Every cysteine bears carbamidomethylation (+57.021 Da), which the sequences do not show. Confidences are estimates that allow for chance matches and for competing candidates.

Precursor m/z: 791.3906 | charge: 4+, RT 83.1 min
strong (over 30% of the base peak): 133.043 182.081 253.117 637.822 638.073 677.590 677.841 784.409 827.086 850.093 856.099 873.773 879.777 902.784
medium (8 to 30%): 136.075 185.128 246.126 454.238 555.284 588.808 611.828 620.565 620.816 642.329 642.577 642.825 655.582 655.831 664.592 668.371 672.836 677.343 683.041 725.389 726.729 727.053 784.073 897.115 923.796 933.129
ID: SRN[+0.9840]SKPVHTTILNPHIHLMGDESACIAY, probability 85%
Modified residues: deamidation on N3 | Formula: C136H216N40O43S2 | Calculated mass: 3161.5386 Da | Share of listed intensity explained: 45% | Bond coverage: 14 of 27 | Observed mass: 3161.533 Da
Ions assigned:
ion	m/z
y1+ +Y	182.081
y2+ +A	253.117
b8++	454.238
b10++ +TT	555.284
b11++ +I	611.828
b12++ +L	668.371
b13++ +N	725.389
b18+++	683.041
b19+++ +M	726.729
b21+++ +GD	784.073
b22+++ +E	827.086
b23+++ +S	856.099
b24+++ +A	879.777
b25+++ +C	933.129
imm C(cam)	133.043
imm Y	136.075
b21+++ M+1	784.409

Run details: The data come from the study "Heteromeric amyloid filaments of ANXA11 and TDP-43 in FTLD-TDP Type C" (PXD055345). Derived from Homo sapiens. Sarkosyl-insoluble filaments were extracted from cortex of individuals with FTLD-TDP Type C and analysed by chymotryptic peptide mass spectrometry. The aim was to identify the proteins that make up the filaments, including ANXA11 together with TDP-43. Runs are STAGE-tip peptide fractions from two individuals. The proteins underwent chymotrypsin digestion. The spectra come from Q Exactive Plus, and fragmentation was by HCD.